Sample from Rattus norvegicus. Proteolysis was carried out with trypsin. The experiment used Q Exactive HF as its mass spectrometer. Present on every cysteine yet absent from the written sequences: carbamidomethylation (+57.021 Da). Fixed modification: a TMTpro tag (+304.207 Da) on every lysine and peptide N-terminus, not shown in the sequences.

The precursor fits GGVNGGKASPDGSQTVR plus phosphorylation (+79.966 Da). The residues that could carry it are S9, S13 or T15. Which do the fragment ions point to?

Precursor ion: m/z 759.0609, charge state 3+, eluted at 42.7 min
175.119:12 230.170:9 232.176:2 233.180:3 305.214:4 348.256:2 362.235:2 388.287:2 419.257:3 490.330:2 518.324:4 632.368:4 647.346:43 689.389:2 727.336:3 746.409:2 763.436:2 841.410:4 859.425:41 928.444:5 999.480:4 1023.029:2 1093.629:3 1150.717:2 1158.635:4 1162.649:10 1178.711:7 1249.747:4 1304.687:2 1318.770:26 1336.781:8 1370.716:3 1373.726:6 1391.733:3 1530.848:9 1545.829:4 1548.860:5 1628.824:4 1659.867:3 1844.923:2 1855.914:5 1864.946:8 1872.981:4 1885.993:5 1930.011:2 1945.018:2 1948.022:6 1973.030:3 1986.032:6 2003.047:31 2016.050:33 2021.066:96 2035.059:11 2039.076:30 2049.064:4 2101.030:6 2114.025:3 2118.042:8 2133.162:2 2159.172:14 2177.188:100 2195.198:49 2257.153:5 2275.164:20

The location is S9: GGVNGGKAS(+79.97)PDGSQTVR. Localization to S9 is in line with y6 at 647.346, y8 at 859.425 and b11 at 1628.824; localization to S13 is not. The evidence from y6 at 647.346, y8 at 859.425 and b11 at 1628.824 fits S9 and not T15.

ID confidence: 99%
Matched peaks: y1 (175.12), intact tag (305.21), b1 (362.24), b2 (419.26), a3 (490.33), b3 (518.32), b4 (632.37), y6 (647.35), b5 (689.39), b6 (746.41), y8-18 (841.41), y8 (859.43), y9-98 (928.44), y10-98 (999.48), a7 (1150.72), b7 (1178.71), b8 (1249.75), b9-98 (1318.77), b11-98 (1530.85), y13-98 (1545.83), b11 (1628.82), y14-98 (1659.87), p (2275.16)